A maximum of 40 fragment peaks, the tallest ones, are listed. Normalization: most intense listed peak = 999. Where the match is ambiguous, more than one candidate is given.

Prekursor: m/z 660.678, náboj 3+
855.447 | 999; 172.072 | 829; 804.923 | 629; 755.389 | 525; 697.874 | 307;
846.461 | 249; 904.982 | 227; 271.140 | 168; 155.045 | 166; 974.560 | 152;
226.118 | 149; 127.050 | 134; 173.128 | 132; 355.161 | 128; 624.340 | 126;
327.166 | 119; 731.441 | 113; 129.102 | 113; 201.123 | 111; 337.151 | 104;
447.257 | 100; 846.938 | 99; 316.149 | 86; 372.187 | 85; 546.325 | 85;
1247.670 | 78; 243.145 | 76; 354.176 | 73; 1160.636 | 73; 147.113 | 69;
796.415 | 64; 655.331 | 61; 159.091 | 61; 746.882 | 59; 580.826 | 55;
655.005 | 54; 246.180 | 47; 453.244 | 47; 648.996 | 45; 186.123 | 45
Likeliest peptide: GNVTVDFSWKDGKVSNVK (confidence 99%)
Calculated monoisotopic mass: 1979.0112 Da
Intensity explained: 91%
Cleavages seen: 14 of 17
Protein: Glycosyl hydrolase (Amuc_1120, B2UR61)
Species: Akkermansia muciniphila
Observed mass: 1979.012 Da
Peak assignments:
y15++	855.447
b2+	172.072
y14++	804.923
y13++	755.389
y12++	697.874
y8+	846.461
y16++	904.982
b3+	271.140
b2-NH3+	155.045
y9+	974.560
VT-CO internal	173.128
b4-NH3+	355.161
y11++	624.340
y7+	731.441
y1-H2O+	129.102
VT internal	201.123
y4+	447.257
y15-NH3++	846.938
TVD internal	316.149
b4+	372.187
y5+	546.325
y11+	1247.670
a3+	243.145
b4-H2O+	354.176
y10+	1160.636
y1+	147.113
y14-NH3++	796.415
Imm-W	159.091
y13-NH3++	746.882
y10++	580.826
prec-NH3+++	655.005
y2+	246.180
b5-H2O+	453.244
GK internal	186.123

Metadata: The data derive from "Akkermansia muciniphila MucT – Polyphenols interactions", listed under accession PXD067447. The analysed material came from Akkermansia muciniphila ATCC BAA-835. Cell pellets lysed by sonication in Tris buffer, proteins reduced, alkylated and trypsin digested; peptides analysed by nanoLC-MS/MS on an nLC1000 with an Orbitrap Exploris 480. Sample conditions: strain: MucT (ATCC BAA-835); material: cells; medium: basal medium; treatment: vehicle control; time: 21 h. Proteolysis: trypsin. The peptide ions were fragmented by HCD; the mass spectrometer was Orbitrap Exploris 480.